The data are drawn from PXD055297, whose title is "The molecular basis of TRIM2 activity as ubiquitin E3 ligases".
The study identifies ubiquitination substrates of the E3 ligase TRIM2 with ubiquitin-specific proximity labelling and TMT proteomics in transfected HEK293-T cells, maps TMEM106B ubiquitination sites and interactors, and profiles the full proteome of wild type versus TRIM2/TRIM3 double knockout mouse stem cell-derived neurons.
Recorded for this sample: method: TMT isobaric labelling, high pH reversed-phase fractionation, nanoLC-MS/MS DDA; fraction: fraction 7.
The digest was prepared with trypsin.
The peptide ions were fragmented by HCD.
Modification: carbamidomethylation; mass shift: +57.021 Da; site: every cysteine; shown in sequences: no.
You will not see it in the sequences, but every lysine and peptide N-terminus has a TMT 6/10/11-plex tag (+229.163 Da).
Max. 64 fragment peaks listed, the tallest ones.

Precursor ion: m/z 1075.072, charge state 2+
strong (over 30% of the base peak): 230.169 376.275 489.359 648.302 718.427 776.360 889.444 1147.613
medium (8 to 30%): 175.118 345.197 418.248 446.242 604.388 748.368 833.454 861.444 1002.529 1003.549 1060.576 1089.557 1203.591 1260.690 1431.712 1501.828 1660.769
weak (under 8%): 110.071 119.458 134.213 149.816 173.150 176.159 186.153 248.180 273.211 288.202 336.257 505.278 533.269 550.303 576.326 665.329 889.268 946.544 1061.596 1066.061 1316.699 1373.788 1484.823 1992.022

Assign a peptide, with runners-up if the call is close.
1) DTSDQIISGGIDNDIK (0.99)

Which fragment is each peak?
376.275 y1; 489.359 y2; 604.388 y3; 718.427 y4; 833.454 y5; 946.544 y6; 1003.549 y7; 1060.576 y8; 1147.613 y9; 1260.690 y10; 1373.788 y11; 1501.828 y12; 345.197 b1; 446.242 b2; 533.269 b3; 648.302 b4; 776.360 b5; 889.444 b6; 1002.529 b7; 1089.557 b8; 1203.591 b10; 1316.699 b11; 1431.712 b12; 1660.769 b14; 1484.823 y12-NH3; 418.248 a2; 505.278 a3; 748.368 a5; 861.444 a6; 1066.061 p-H2O++; 230.169 whole tag

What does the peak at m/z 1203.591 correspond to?
At m/z 1203.591 the ion is b10, which denotes the first 10 residues (DTSDQIISGG), charge 1+.

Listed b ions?
b1, b2, b3, b4, b5, b6, b7, b8, b10, b11, b12 and b14.

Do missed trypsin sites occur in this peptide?
No site was missed.